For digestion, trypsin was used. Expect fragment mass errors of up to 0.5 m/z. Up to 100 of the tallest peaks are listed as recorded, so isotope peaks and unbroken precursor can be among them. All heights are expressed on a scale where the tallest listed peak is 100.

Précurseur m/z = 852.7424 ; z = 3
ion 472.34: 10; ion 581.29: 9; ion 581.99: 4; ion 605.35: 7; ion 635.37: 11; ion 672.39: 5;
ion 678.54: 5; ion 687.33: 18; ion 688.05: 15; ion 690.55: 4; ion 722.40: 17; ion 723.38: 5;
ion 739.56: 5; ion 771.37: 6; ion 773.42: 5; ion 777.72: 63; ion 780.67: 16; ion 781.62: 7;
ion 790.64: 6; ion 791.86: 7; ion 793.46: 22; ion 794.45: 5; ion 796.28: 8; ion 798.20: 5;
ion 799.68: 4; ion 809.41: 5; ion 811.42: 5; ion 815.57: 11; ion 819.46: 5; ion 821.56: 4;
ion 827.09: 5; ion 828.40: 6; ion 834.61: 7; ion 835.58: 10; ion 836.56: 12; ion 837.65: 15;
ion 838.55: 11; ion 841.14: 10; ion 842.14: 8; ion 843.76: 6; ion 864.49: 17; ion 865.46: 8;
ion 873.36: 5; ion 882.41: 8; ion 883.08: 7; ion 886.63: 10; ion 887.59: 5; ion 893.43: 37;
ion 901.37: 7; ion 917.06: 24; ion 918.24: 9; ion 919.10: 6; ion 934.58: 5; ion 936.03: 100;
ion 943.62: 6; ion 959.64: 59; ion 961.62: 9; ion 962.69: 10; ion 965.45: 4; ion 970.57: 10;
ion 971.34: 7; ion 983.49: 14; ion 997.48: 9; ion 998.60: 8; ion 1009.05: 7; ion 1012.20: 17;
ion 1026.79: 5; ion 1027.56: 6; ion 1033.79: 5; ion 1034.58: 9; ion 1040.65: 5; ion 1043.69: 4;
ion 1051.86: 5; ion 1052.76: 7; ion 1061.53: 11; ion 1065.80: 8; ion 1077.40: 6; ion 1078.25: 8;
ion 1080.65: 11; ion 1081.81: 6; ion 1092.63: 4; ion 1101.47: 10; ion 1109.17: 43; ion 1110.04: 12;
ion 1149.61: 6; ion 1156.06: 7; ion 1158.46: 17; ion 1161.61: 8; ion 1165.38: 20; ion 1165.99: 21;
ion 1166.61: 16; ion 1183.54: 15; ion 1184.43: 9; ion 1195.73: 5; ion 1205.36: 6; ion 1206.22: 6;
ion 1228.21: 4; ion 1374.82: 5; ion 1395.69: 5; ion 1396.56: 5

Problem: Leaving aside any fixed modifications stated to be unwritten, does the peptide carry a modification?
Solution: Yes. Reportable: carbamidomethylation on C9.

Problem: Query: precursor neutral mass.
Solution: The expression (m/z − 1.00728) × 3 evaluates to 2555.205 Da.

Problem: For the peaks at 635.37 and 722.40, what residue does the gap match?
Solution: The distance between the peaks is 87.03, which fits the residue mass of serine (S), 87.03.

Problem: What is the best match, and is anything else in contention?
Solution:
* VVFSAEGFC[+57.0215]WPDPSLAASYPEVK | 99%

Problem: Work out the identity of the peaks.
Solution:
  472.34 y4
  581.29 y11^2
  635.37 y5
  672.39 b7-H2O
  687.33 y13^2
  722.40 y6
  723.38 y6 iso1
  780.67 y14^2
  793.46 y7
  794.45 y7 iso1
  819.46 b8-H2O
  864.49 y8
  865.46 y8 iso1
  882.41 b16^2
  959.64 y9-H2O
  961.62 b18^2
  962.69 y17^2
  997.48 b9
  1156.06 b21^2
  1161.61 y11
  1183.54 b10
  1184.43 b10 iso1
  1395.69 b12

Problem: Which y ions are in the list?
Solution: y4, y5, y6, y7, y8, y11, y13, y14 and y17.

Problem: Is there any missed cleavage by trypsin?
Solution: No missed cleavages.

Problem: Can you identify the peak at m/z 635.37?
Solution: m/z 635.37 = y5; the last 5 residues (YPEVK), charge 1+.